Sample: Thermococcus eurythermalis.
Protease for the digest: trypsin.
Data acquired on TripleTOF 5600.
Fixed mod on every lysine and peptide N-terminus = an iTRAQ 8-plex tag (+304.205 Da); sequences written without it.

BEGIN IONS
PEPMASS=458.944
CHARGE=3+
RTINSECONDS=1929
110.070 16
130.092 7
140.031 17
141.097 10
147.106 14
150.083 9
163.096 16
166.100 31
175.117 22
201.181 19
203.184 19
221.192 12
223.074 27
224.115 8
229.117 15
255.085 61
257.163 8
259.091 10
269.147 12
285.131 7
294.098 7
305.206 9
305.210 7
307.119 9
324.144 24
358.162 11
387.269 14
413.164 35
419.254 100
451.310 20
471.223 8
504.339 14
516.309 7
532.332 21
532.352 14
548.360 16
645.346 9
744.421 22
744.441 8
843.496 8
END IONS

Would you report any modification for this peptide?
No modifications to list.

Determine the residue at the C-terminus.
Residue: arginine (R).

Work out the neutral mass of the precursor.
(m/z − 1.00728) × 3 = 1373.810 Da.

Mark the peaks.
175.12 (y1+), 257.16 (y2-NH3+), 305.21 (tag ion), 387.27 (y3+), 419.25 (b1+), 504.34 (a2+), 516.31 (y4+), 532.33 (b2+), 645.35 (y5+), 744.42 (y6+), 843.50 (y7+)

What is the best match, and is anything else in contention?
NIVVEELVR (99%)